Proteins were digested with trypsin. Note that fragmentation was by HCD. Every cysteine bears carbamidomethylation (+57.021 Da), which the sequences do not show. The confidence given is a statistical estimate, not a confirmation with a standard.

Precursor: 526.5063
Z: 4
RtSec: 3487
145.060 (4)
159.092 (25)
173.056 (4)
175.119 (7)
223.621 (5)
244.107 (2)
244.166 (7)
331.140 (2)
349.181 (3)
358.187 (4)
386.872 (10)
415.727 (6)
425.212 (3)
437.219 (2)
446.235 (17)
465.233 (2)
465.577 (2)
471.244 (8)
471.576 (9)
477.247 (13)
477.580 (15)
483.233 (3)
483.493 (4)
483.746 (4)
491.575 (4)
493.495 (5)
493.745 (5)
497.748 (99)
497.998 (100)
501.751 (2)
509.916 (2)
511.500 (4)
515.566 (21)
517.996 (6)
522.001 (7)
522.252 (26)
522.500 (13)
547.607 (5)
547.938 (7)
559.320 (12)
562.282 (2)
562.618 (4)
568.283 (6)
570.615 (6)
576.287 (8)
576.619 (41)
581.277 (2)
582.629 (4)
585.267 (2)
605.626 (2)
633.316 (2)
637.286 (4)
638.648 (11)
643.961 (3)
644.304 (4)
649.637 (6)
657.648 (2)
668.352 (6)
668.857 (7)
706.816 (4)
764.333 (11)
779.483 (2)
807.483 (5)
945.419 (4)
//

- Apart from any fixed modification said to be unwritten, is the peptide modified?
  Modifications to report: none.

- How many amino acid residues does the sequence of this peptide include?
  Length: 18 residues.

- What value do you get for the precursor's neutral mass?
  2101.996 Da, calculated as (m/z − 1.00728) × 4.

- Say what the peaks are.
  175.119 is y1 +R; 349.181 is y3 +SS; 446.235 is y4 +P; 223.621 is y4 2+; 559.320 is y5 +L; 415.727 is y7 2+ +RD; 501.751 is y9 2+ +GD; 386.872 is y10 3+ +R; 425.212 is y11 3+ +D; 477.247 is y12 3+ +R; 483.493 is y16 4+; 497.748 is y17 4+ +G; 173.056 is b2 +DG; 637.286 is b11 2+; 515.566 is b13 3+ +RD; 706.816 is b12-NH3 2+; 764.333 is b13-NH3 2+; 145.060 is a2; 331.140 is a3; 522.001 is precursor-H2O 4+; 522.252 is precursor-NH3 4+; 159.092 is imm(W); 477.580 is y12 3+ iso1; 483.746 is y16 4+ iso1; 497.998 is y17 4+ iso1; 522.500 is precursor-NH3 4+ iso1

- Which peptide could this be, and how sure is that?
  DGWSLDRDRGDRDLPSSR
How sure: near certain, 99%